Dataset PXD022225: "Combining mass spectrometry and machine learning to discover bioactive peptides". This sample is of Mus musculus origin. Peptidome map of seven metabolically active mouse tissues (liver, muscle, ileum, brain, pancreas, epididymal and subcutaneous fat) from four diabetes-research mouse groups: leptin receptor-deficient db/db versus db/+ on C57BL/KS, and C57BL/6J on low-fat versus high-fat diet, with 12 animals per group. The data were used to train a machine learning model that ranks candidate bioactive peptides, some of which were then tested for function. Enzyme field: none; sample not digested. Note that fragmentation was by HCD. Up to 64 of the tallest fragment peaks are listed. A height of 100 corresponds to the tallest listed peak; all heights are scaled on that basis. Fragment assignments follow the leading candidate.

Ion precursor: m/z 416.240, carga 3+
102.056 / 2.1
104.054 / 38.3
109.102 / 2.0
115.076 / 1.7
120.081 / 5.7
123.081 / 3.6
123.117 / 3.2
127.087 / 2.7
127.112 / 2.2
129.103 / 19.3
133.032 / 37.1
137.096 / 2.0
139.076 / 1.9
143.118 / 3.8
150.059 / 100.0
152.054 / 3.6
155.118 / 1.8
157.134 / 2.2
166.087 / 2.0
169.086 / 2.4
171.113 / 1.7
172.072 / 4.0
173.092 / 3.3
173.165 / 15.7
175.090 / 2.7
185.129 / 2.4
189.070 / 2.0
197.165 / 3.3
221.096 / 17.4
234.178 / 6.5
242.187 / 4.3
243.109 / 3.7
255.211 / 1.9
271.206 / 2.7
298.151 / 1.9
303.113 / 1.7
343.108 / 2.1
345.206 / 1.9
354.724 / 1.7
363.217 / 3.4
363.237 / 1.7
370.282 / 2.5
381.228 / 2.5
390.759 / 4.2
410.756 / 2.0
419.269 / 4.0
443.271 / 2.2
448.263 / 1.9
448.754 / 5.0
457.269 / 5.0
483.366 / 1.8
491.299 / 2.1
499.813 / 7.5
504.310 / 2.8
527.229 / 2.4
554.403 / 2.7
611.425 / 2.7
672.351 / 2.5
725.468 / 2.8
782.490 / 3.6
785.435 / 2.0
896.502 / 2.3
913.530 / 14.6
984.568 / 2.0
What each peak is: [(150.059, "y1 +M"), (221.096, "y2 +A"), (242.187, "b2 +KL"), (370.282, "b3 +K"), (483.366, "b4 +I"), (554.403, "b5 +A"), (611.425, "b6 +G"), (725.468, "b7 +N"), (363.237, "b7^2"), (913.530, "b9 +MG"), (457.269, "b9^2"), (354.724, "b7-NH3^2"), (896.502, "b9-NH3"), (448.263, "b9-H2O^2"), (448.754, "b9-NH3^2"), (143.118, "internal-GL-CO"), (157.134, "internal-IA-CO"), (171.113, "internal-GL"), (172.072, "internal-GN"), (185.129, "internal-IA"), (189.070, "internal-MG"), (243.109, "internal-AGN"), (303.113, "internal-GNM"), (104.054, "immonium M")]
Peptide call: KLKIAGNMGLAM (0.99)
Mods: none | Elemental formula: C54H99N15O14S2 | Theoretical neutral mass: 1245.6937 Da | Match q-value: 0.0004 | From protein: Sterol carrier protein 2 (Scp2, P32020) | Taxon: Mus musculus | Residues whose order the peaks leave open: K1-L2, M8-G9